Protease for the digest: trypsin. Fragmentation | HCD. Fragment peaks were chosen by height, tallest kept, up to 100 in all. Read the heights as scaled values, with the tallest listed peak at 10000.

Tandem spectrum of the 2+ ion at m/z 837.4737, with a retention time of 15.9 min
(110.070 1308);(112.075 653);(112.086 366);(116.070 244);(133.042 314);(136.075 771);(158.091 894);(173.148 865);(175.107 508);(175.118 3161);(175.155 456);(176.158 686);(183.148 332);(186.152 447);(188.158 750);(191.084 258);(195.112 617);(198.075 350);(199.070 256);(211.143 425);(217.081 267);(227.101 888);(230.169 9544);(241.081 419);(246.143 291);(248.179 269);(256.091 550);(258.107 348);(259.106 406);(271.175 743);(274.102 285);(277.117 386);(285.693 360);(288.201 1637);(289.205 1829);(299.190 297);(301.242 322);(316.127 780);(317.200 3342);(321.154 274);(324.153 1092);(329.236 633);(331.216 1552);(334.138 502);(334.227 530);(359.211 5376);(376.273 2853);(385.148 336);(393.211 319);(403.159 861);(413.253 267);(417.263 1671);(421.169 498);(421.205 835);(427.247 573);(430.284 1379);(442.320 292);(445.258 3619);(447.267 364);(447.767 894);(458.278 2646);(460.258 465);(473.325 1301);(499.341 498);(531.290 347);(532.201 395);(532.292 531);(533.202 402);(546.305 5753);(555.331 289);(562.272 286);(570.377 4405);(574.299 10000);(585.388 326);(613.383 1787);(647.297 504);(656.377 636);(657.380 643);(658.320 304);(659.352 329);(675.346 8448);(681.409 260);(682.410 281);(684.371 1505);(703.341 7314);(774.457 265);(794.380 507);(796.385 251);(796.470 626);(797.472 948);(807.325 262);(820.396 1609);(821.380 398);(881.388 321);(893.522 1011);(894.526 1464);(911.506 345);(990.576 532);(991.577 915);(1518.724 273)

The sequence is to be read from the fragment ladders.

The precursor is at m/z 837.4737, its charge is 2+, and its neutral mass is 1672.933 Da.

Take water plus a proton (19.018) as the start and read the y series from the C-terminus:
y1 376.273: +357.255 = K(+229.16)
y2 473.325: +97.052 = P
y3 570.377: +97.052 = P
y5 796.470: +226.093 = a gap consistent with E + P
y6 893.522: +97.052 = P
y7 990.576: +97.054 = P
End of the y ladder to MH+: 683.36 = a gap of unknown composition

b ladder, starting at 1.007 for a proton, read from the N-terminus:
b1 359.211: +358.204 = E with the terminal +229.16
b2 458.278: +99.067 = V
b3 555.331: +97.053 = P
b4 684.371: +129.040 = E

So far the sequence reads (+229.16)-EVPEPP{226.093}PPK(+229.16), with masses in place of the unread parts.

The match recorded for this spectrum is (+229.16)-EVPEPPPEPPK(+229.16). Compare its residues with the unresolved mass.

226.093 = PE (calculated 226.095)
The whole peptide comes to 1672.944 Da, against 1672.933 measured.

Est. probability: 0.99
Assignments: cleaved tag at 230.169, int(PEP) at 324.153, a1 at 331.216, b1 at 359.211, y1 at 376.273, int(PEPP) at 421.205, a2 at 430.284, y6++ at 447.267, b2 at 458.278, y2 at 473.325, b3 at 555.331, y3 at 570.377, a4 at 656.377, y4-H2O at 681.409, b4 at 684.371, y5 at 796.470, y6 at 893.522, y7 at 990.576
Probable co-eluting peptide: (+229.16)-AGC(+57.02)EC(+57.02)LNESDEHGFDNC(+57.02)LR/3 at m/z 838.02, with y1 at 175.118, y2 at 288.201, y4 at 562.272, b4 at 647.297, b5 at 807.325, y7 at 881.388